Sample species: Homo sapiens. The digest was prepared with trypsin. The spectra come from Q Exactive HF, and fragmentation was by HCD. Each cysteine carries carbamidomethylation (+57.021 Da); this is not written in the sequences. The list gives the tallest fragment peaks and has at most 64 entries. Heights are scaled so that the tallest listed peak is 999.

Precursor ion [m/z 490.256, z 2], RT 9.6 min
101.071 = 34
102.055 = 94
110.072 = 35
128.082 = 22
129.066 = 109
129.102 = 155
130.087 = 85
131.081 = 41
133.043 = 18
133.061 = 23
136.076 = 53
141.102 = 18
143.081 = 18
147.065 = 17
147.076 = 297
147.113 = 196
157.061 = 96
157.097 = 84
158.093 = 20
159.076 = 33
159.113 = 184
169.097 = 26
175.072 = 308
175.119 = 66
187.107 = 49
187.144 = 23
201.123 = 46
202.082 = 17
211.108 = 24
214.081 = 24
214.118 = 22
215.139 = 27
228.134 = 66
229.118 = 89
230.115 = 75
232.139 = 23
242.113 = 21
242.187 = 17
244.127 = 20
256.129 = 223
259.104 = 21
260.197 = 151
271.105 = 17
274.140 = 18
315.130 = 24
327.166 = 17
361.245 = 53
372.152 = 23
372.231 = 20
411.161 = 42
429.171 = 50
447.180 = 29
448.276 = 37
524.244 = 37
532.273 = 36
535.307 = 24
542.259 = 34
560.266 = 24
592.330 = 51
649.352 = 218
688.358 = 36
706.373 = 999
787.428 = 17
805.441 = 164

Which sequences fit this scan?
1) SSVGGGSSTIK [99%]

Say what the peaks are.
y8 = 706.373, b2 = 175.072, a2 = 147.076, b3-H2O = 256.129, y7 = 649.352, y1 = 147.113, SV-CO internal = 159.113, y9 = 805.441, y1-H2O = 129.102, y2 = 260.197, b2-H2O = 157.061, y1-NH3 = 130.087, VG internal = 157.097, y3 = 361.245, y6 = 592.330, SV internal = 187.107, y4 = 448.276, y8-H2O = 688.358, TI internal = 215.139, SV-H2O internal = 169.097, y5 = 535.307, TI-CO internal = 187.144, VGG internal = 214.118, GGGS internal = 259.104, SVG internal = 244.127, b3 = 274.140, y2-H2O = 242.187, y9-H2O = 787.428, GGS internal = 202.082

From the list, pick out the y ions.
y1, y2, y3, y4, y5, y6, y7, y8 and y9.

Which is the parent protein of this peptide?
Keratin, type II cytoskeletal 6A (KRT6A, P02538), residues 540 to 550; number of other genes with the same peptide: 2.

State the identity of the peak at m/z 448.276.
m/z: 448.276 | Ion: y4 | Description: the last 4 residues (STIK), charge 1+